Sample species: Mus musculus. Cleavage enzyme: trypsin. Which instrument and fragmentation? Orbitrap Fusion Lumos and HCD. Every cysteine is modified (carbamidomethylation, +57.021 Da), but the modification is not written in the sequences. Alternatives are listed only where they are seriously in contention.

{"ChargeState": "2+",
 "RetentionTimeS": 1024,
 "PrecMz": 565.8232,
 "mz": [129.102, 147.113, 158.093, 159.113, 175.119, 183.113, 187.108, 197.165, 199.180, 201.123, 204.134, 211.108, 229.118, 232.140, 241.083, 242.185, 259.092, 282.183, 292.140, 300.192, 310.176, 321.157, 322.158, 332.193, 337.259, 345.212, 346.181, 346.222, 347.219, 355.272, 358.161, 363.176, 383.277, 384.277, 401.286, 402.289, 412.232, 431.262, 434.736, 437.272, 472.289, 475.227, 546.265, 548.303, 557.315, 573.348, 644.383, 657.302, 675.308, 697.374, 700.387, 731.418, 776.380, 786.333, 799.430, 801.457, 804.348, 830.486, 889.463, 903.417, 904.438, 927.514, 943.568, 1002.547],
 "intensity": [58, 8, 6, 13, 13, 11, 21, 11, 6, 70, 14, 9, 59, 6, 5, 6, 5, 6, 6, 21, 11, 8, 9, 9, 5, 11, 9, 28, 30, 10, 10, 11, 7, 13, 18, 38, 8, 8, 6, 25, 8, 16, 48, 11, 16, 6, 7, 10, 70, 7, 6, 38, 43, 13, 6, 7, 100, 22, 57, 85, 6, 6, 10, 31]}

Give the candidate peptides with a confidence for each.
KLITEDVQGK [almost certain]

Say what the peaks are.
129.10 [y1-H2O], 147.11 [y1], 187.11 [y2-NH3], 204.13 [y2], 242.19 [b2], 332.19 [y3], 337.26 [b3-H2O], 355.27 [b3], 431.26 [y4], 557.32 [precursor-NH3 2+], 700.39 [b6], 776.38 [y7], 889.46 [y8], 927.51 [b8], 1002.55 [y9]